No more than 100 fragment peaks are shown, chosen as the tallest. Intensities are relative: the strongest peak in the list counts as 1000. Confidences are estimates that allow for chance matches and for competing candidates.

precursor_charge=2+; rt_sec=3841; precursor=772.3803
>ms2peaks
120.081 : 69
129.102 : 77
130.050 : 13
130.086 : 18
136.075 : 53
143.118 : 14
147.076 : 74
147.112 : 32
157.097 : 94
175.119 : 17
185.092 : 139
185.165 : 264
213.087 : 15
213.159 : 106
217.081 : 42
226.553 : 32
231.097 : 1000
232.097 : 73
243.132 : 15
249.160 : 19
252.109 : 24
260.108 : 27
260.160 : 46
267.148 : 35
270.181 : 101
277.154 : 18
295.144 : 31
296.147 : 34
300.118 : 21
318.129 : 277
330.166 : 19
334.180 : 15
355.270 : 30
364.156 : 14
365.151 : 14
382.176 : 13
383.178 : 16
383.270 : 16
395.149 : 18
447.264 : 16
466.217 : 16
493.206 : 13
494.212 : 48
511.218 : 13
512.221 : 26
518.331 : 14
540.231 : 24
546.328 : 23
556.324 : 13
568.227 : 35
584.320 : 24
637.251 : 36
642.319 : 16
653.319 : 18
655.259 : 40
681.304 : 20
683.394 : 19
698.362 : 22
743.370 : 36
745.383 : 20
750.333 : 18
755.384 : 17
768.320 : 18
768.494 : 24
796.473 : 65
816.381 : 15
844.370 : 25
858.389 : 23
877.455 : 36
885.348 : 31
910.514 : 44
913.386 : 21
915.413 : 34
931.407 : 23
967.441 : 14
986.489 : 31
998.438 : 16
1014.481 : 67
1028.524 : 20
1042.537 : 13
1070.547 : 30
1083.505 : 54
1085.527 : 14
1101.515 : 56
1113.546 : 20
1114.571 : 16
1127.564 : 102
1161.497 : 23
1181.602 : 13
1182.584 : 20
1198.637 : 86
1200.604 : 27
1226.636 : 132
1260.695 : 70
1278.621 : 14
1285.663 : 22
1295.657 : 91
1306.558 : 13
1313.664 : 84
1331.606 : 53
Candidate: IVGLYLHNC[Carbamidomethyl]GVSPD
Match confidence: near certain
Alternatives: -
Mods: carbamidomethylation on C9
Monoisotopic mass: 1542.7501 Da
Precursor error: -2.6 ppm
Explained intensity: 62%
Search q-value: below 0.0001
Source protein: Cytidylate kinase (cmk, H9UEJ2)
Residues: 39-52
Species: Fervidobacterium pennivorans
Observed mass: 1542.746 Da
Specificity: one end was not made by the enzyme
Stretches of unproven order: I1-V2, P13-D14
Interpreted peaks: 231.097 (y2), 318.129 (y3), 885.348 (y8), 998.438 (y9), 1161.497 (y10), 1331.606 (y12), 213.159 (b2), 270.181 (b3), 383.270 (b4), 546.328 (b5), 796.473 (b7), 910.514 (b8), 1070.547 (b9), 1127.564 (b10), 1226.636 (b11), 1313.664 (b12), 213.087 (y2-H2O), 300.118 (y3-H2O), 1295.657 (b12-H2O), 185.165 (a2), 355.270 (a4), 518.331 (a5), 1198.637 (a11), 1285.663 (a12), 129.102 (int. VG-CO), 157.097 (int. VG), 185.092 (int. SP), 249.160 (int. LY-CO), 252.109 (int. HN), 277.154 (int. LY), 136.075 (immonium Y)

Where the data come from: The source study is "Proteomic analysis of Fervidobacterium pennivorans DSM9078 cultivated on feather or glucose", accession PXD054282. Biological source: Fervidobacterium pennivorans DSM 9078. The sample: strain: DSM 9078; genome: CP003260. The digestion used trypsin. Instrument | Orbitrap Exploris 480.